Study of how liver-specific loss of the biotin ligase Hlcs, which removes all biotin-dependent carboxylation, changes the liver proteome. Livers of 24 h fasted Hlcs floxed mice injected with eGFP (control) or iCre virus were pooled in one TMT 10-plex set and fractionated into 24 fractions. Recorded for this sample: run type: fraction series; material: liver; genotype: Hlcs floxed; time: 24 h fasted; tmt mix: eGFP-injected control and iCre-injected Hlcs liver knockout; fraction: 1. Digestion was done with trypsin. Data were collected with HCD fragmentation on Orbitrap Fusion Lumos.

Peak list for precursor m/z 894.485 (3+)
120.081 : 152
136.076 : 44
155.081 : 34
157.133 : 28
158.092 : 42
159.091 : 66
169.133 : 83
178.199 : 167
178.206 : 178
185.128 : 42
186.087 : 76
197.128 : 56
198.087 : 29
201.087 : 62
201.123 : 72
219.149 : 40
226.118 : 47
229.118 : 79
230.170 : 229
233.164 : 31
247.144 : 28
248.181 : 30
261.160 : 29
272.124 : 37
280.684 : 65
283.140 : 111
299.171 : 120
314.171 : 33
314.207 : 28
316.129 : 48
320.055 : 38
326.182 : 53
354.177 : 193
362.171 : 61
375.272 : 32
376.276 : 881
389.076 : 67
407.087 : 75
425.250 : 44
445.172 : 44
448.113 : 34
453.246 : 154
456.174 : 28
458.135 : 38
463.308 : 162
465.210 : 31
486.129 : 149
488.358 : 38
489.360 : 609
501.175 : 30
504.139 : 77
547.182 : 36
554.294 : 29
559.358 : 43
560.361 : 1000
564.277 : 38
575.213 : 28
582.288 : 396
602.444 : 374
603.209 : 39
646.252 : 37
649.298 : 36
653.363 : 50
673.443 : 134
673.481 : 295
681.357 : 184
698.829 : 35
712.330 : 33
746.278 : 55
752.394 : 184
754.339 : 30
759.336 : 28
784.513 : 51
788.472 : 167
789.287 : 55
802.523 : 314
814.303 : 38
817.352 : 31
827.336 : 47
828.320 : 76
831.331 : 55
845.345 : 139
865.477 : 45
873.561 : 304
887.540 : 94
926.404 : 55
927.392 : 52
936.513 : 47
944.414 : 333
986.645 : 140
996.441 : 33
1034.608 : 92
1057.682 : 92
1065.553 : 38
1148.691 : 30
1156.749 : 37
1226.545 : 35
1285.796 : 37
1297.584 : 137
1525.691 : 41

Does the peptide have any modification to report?
Yes. What should be reported: carbamidomethylation on C7 and a TMT 6/10/11-plex tag on K25.

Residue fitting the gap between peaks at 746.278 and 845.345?
Subtraction gives 99.067, which matches the residue mass of valine (V) (99.068).

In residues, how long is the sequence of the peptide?
Length: 25 residues.

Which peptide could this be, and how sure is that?
NAIDDGC[Carbamidomethyl]VVPGAGAVEVALAEALIK[TMT6plex]
Confidence in the match: 0.99

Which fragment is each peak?
376.276 = y1 | 489.360 = y2 | 602.444 = y3 | 673.481 = y4 | 802.523 = y5 | 873.561 = y6 | 986.645 = y7 | 1057.682 = y8 | 1156.749 = y9 | 1285.796 = y10 | 186.087 = b2 | 299.171 = b3 | 746.278 = b7 | 845.345 = b8 | 944.414 = b9 | 1226.545 = b13 | 1297.584 = b14 | 1525.691 = b16 | 784.513 = y5-H2O | 827.336 = b8-H2O | 828.320 = b8-NH3 | 926.404 = b9-H2O | 927.392 = b9-NH3 | 158.092 = a2 | 817.352 = a8 | 155.081 = internal PG | 157.133 = internal AI-CO | 169.133 = internal VP-CO | 185.128 = internal AI | 197.128 = internal VP | 201.087 = internal AE | 201.123 = internal ID-CO | 226.118 = internal PGA | 229.118 = internal ID | 272.124 = internal AEA | 283.140 = internal PGAG | 314.171 = internal LAE | 354.177 = internal PGAGA | 448.113 = internal DDGC[Carbamidomethyl] | 453.246 = internal PGAGAV | 230.170 = intact tag

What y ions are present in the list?
y1, y2, y3, y4, y5, y6, y7, y8, y9 and y10.